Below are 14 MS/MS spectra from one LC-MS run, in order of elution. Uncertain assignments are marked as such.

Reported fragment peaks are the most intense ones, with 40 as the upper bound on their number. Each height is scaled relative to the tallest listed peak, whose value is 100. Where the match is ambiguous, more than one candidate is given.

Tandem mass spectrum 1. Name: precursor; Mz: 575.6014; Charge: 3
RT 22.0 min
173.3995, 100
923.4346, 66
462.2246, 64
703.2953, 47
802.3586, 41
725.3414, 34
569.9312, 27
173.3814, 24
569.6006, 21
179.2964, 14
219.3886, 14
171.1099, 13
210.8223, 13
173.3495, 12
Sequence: ADNQHHVPTWNYSR
Confidence: 60%
Runners-up: none
Peak identities: y7 = 923.4346, y7²⁺ = 462.2246, b6 = 703.2953, b7 = 802.3586, y5 = 725.3414, precursor-NH3³⁺ = 569.9312, precursor-H2O³⁺ = 569.6006

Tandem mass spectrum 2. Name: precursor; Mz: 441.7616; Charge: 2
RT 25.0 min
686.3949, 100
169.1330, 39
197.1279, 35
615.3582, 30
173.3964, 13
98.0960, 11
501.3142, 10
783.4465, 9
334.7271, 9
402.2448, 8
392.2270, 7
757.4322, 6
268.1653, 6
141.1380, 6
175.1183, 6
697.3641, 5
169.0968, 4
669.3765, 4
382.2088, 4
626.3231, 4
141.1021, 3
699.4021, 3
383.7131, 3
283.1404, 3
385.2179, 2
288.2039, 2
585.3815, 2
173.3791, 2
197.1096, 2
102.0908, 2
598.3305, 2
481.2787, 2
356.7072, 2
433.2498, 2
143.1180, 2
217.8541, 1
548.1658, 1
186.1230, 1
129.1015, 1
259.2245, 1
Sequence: GQPVVAGVR
Confidence: 60%
Runners-up: none
Peak identities: y5 = 501.3142, y4 = 402.2448, y1 = 175.1183, b4 = 382.2088, b3 = 283.1404, y4-NH3 = 385.2179, b5 = 481.2787, precursor-NH3²⁺ = 433.2498

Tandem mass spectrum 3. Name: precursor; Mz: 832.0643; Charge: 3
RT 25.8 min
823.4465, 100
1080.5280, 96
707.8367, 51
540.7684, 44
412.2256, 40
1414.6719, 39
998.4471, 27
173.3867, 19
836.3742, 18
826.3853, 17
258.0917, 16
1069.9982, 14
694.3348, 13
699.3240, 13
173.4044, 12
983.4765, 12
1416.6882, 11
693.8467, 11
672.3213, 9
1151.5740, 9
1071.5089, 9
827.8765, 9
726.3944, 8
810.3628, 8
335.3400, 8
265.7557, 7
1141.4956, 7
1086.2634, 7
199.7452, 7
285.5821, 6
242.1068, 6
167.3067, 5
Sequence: IDKN[+0.9840]GYHELASNAPC[+57.0215]PPSNVGPR
Confidence: 75%
Runners-up: none
Peak identities: y8 = 823.4465, y10 = 1080.5280, b13²⁺ = 707.8367, y10²⁺ = 540.7684, y8²⁺ = 412.2256, b13 = 1414.6719, b15²⁺ = 836.3742, precursor-NH3³⁺ = 826.3853, int(PC[+57.0215]) = 258.0917, b13-NH3²⁺ = 699.3240, y9 = 983.4765, b12²⁺ = 672.3213, y11 = 1151.5740, b9 = 1071.5089, b15-NH3²⁺ = 827.8765, y7 = 726.3944

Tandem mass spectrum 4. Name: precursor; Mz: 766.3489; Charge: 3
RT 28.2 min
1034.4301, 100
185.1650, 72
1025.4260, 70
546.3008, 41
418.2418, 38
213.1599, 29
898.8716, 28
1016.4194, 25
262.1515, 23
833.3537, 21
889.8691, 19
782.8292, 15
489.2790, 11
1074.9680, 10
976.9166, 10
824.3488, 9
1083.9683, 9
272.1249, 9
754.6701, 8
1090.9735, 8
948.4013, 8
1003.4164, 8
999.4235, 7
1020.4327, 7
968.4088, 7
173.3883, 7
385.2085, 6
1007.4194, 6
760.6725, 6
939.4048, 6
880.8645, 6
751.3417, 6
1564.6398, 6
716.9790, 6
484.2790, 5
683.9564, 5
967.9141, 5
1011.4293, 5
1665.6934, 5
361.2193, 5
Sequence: LVNGVM[+15.9949]TCESPGTGATNCGAGVSR
Confidence: 55%
Runners-up: LVNGVMTCESP[+15.9949]GTGATNCGAGVSR (35%)
From protein: Periplasmic oligopeptide-binding protein (oppA, A0A0D8FXN5)
Protein's organism: Ferrimicrobium acidiphilum
Peak identities, taking the likeliest candidate: y22-NH3²⁺ = 1034.4301, a2 = 185.1650, y6 = 546.3008, y4 = 418.2418, b2 = 213.1599, y19-H2O²⁺ = 898.8716, y2 = 262.1515, y5 = 489.2790, y21-H2O²⁺ = 976.9166, y23-NH3²⁺ = 1083.9683, y20-H2O²⁺ = 948.4013, precursor-NH3³⁺ = 760.6725, y3 = 361.2193

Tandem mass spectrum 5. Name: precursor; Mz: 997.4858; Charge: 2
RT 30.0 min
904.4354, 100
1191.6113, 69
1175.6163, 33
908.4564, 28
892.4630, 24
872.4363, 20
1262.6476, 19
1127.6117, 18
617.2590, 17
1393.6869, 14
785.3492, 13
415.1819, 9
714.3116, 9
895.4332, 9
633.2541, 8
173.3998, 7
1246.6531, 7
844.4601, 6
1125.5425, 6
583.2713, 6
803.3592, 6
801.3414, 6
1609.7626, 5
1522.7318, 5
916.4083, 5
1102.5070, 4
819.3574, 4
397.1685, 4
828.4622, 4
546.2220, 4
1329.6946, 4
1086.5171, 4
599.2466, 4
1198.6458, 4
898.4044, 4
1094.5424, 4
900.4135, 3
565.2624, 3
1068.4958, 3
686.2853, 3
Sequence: AIAGN[+0.9840]AEQLQVM[+15.9949]YGVAGER
Confidence: 45%
Runners-up: AIAGNAEQ[+0.9840]LQVM[+15.9949]YGVAGER (5%)
Peak identities, taking the likeliest candidate: y10 = 1125.5425, y8 = 898.4044

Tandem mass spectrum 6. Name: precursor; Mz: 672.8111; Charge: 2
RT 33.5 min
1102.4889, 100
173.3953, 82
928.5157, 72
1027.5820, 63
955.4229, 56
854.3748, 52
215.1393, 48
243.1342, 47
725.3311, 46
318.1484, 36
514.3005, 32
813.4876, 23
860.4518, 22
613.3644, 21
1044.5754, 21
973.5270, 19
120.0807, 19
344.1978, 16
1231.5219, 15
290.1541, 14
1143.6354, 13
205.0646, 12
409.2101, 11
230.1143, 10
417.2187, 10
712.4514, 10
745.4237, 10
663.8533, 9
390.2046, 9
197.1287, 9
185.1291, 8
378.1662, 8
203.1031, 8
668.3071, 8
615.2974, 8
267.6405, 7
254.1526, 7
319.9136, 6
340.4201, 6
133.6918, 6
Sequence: LEFTEGMQFDK
Confidence: 99%
Runners-up: none
Explained intensity: 43%
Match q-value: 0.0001
From protein: Chaperonin GroEL (groEL2, A0A0D8FX83)
Protein's organism: Ferrimicrobium acidiphilum
Cleavage: one end was not made by the enzyme
Peak identities: y9 = 1102.4889, y8 = 955.4229, y7 = 854.3748, a2 = 215.1393, b2 = 243.1342, y6 = 725.3311, imm. F = 120.0807, y10 = 1231.5219, y3 = 409.2101, b3 = 390.2046, int(EFT) = 378.1662, y5 = 668.3071

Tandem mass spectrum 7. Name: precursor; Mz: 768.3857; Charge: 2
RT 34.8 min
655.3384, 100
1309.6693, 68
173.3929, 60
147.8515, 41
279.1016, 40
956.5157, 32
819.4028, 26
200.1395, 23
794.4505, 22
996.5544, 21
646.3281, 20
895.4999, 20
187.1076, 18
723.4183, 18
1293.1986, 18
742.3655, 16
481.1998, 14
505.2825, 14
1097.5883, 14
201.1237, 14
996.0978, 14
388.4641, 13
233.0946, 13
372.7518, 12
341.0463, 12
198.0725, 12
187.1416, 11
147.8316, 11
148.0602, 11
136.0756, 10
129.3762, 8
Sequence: SLITSGASPAAVTTME
Confidence: 90%
Runners-up: none
Explained intensity: 19%
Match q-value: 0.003
From protein: Putative ABC transporter-binding protein (FEAC_27220, A0A0D8FQH5)
Protein's organism: Ferrimicrobium acidiphilum
Cleavage: one end was not made by the enzyme
Peak identities: y2 = 279.1016, b11 = 956.5157, y8 = 819.4028, y4 = 481.1998, b2 = 201.1237, y1 = 148.0602

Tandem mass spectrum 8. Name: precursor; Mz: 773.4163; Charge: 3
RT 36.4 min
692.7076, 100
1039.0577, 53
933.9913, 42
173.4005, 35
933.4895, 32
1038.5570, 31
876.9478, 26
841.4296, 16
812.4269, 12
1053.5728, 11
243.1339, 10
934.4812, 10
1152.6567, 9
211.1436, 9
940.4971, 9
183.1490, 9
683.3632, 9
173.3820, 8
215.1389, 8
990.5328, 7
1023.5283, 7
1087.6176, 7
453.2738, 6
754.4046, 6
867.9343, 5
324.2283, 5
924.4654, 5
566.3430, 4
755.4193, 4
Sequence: IEPLLQ[+0.9840]DEQVVLVSAHGNSLR
Confidence: 85%
Runners-up: IEPLLQDEQ[+0.9840]VVLVSAHGNSLR (10%)
Explained intensity: 79%
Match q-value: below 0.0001
From protein: 2,3-bisphosphoglycerate-dependent phosphoglycerate mutase (gpmA, A0A0D8FVC7)
Protein's organism: Ferrimicrobium acidiphilum
Peak identities, taking the likeliest candidate: y19³⁺ = 692.7076, y19²⁺ iso1 = 1039.0577, y17²⁺ iso1 = 933.9913, y17²⁺ = 933.4895, y19²⁺ = 1038.5570, y16²⁺ = 876.9478, y8 = 841.4296, y15²⁺ = 812.4269, y10 = 1053.5728, b2 = 243.1339, y11 = 1152.6567, y9 = 940.4971, y6 = 683.3632, a2 = 215.1389, b4 = 453.2738, y7 = 754.4046, y16-H2O²⁺ = 867.9343, int(PLL) = 324.2283

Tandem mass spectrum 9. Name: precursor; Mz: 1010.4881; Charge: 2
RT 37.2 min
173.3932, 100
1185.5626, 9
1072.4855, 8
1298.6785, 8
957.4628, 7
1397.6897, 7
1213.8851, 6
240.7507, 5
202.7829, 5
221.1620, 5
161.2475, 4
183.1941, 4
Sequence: FC[+57.0215]SDLVIIN[+0.9840]GPDSSPELR
Confidence: 60%
Runners-up: none
Peak identities: y11 = 1185.5626, y10 = 1072.4855, y12 = 1298.6785, y9 = 957.4628

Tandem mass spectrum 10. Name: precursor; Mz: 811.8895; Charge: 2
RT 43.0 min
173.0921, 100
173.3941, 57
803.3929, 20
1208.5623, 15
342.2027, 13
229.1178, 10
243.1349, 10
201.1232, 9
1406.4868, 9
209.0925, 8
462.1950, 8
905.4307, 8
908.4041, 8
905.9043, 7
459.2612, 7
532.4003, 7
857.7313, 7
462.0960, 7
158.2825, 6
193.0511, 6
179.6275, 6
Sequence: DLIFGQEYGQGLEPG
Confidence: 90%
Runners-up: none
Explained intensity: 56%
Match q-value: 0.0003
From protein: NADH-quinone oxidoreductase subunit 1 (nqo1, A0A0D8FWY3)
Protein's organism: Ferrimicrobium acidiphilum
Cleavage: one end was not made by the enzyme
Peak identities: y2 = 173.0921, b7 = 803.3929, b11 = 1208.5623, b3 = 342.2027, b2 = 229.1178, int(LE) = 243.1349, a2 = 201.1232, int(FGQE) = 462.1950

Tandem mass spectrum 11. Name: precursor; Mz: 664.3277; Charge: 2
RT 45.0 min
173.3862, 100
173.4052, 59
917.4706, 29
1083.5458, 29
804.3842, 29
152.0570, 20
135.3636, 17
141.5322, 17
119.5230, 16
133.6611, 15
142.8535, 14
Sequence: FPAGFFHIFTGS
Confidence: 75%
Runners-up: none
Peak identities: b8 = 917.4706, y10 = 1083.5458, b7 = 804.3842

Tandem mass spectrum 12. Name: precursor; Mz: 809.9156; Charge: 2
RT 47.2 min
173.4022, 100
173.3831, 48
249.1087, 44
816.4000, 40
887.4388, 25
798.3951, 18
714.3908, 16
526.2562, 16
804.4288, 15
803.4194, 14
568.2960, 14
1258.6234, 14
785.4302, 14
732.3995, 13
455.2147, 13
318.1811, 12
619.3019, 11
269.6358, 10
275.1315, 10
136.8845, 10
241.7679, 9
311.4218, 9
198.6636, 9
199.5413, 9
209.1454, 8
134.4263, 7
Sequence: GFLETALAPDEILTE
Confidence: 90%
Runners-up: none
Explained intensity: 43%
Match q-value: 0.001
From protein: Carbon monoxide dehydrogenase medium chain (cutM1, A0A0D8FX23)
Protein's organism: Ferrimicrobium acidiphilum
Cleavage: one end was not made by the enzyme
Peak identities: y2 = 249.1087, y7 = 816.4000, y8 = 887.4388, y7-H2O = 798.3951, b7-H2O = 714.3908, int(PDEIL) = 568.2960, b8-H2O = 785.4302, b7 = 732.3995, int(PDEI) = 455.2147, b3 = 318.1811, b6 = 619.3019

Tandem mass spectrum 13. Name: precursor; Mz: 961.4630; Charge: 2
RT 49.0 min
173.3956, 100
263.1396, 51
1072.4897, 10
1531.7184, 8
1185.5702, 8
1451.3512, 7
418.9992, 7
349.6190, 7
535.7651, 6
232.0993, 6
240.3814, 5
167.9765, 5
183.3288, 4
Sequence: SELGIDEAEQLFQAQPF
Confidence: 90%
Runners-up: none
Explained intensity: 34%
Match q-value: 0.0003
From protein: Threonine--tRNA ligase (thrZ, A0A0D8FXE8)
Protein's organism: Ferrimicrobium acidiphilum
Cleavage: one end was not made by the enzyme
Peak identities: y2 = 263.1396, b10 = 1072.4897, b14 = 1531.7184, b11 = 1185.5702

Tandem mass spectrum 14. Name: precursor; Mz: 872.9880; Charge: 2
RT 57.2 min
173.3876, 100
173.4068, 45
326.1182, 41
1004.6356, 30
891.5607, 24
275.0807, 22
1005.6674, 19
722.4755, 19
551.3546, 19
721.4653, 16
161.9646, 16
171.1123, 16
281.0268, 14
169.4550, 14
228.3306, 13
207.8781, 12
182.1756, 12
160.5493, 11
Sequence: VALPLGLGGLISTINC[+57.0215]F
Confidence: 90%
Runners-up: none
Explained intensity: 33%
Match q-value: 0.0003
From protein: Ycf48-like protein (hcf1361, A0A0D8FWB3)
Protein's organism: Ferrimicrobium acidiphilum
Cleavage: one end was not made by the enzyme
Peak identities: y2 = 326.1182, b11 = 1004.6356, b10 = 891.5607, b6 = 551.3546, b8 = 721.4653, b2 = 171.1123

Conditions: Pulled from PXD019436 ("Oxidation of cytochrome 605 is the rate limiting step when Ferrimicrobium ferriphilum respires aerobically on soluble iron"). The sample was sourced from Ferrimicrobium acidiphilum DSM 19497. Sample conditions: run type: fraction series; strain: DSM 19497; material: cells; fraction: basic reverse phase fraction 08. The sample was digested using trypsin. Instrument: Orbitrap Fusion; fragmentation: HCD.